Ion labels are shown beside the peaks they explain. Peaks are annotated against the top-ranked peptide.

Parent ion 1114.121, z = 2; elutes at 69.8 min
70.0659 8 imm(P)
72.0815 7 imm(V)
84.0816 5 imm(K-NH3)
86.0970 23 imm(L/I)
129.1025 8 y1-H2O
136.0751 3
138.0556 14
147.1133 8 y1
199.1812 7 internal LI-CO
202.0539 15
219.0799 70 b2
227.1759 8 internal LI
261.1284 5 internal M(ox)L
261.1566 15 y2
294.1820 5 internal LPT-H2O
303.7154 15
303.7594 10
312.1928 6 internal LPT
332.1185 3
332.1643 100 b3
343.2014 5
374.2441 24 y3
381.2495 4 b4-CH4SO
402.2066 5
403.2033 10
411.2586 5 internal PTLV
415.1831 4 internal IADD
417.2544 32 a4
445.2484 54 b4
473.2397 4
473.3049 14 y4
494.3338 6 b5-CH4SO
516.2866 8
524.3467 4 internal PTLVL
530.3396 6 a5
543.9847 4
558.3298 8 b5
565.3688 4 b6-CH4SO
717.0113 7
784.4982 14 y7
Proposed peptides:
#1 AM(ox)LIIADDITGEALPTLVLNK (90%)
Modified residues: oxidation on M2; Elemental formula: C99H171N23O32S; Matched intensity: 81%; Bond coverage: 9 of 20; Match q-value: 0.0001; Species: Fructobacillus tropaeoli; Residues the ladder does not order: A1-M2, A6-L14, P15-L17

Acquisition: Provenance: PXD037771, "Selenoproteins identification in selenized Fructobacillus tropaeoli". The sample material stems from Fructobacillus tropaeoli. Sample details: strain: CRL 2034; material: cell-free extract; medium: MRSf; time: 24 h growth; extract: size-exclusion chromatography selenium peak fraction, trypsin digest. enzyme=trypsin. Note that the data were acquired on Q Exactive HF with HCD fragmentation.